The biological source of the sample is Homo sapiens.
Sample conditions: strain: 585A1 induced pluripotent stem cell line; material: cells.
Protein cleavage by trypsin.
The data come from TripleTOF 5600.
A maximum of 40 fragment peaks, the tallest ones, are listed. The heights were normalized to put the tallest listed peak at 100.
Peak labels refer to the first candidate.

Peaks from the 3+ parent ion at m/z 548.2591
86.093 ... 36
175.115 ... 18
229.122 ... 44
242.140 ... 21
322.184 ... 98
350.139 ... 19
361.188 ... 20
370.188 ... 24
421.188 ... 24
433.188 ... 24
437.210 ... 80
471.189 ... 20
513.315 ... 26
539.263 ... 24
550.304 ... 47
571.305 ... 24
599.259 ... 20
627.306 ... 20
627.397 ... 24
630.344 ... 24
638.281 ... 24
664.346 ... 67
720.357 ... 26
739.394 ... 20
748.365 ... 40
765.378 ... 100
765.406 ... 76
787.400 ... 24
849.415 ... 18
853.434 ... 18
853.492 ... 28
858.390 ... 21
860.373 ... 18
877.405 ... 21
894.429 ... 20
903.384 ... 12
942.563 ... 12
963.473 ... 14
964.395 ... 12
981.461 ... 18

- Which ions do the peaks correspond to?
  322.18: y2; 437.21: y3; 550.30: y4; 664.35: y5; 765.38: y6; 894.43: y7; 981.46: y8; 748.37: y6-NH3; 877.41: y7-NH3; 860.37: b8-H2O

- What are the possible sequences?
  LQDSFASETNLDFR
P(correct): 0.98
Runners-up: none